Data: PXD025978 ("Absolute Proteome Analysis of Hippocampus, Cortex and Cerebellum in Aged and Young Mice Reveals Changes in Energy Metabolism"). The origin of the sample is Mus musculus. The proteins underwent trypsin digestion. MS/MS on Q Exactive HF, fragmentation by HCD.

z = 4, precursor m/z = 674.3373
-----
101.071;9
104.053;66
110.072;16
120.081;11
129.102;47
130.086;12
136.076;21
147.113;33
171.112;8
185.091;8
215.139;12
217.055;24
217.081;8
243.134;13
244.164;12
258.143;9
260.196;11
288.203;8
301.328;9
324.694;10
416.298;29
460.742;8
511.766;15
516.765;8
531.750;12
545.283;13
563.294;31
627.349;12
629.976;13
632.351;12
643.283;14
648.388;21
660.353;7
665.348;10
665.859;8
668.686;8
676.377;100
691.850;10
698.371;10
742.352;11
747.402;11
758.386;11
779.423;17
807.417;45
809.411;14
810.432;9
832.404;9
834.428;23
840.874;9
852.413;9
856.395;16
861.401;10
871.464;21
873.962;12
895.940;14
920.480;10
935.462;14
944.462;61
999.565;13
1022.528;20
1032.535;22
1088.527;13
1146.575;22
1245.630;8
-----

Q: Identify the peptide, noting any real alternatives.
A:
1) FRASTIMPSSSFHVNPTSSEDLRK [secure]

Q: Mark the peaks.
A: imm(M) 104.053, imm(H) 110.072, imm(F) 120.081, y1-H2O 129.102, y1-NH3 130.086, y1 147.113, int PS 185.091, int TI 215.139, int SE 217.081, y3 416.298, y9²⁺ 516.765, b5-H2O 545.283, b5 563.294, y17³⁺ 629.976, int PSSSFH 643.283, b6 676.377, y12²⁺ 691.850, y6 747.402, a7 779.423, b7 807.417, y7 834.428, y15²⁺ 852.413, y16²⁺ 895.940, y8 935.462, y17²⁺ 944.462, y9 1032.535, y10 1146.575, y11 1245.630
Further peaks fit a co-eluting peptide: REIIDMIKPDHVEGIQK, 3+, precursor 674.37. Ions: b5 627.349, b6 758.386, b7 871.464, b8 999.565, y9 1022.528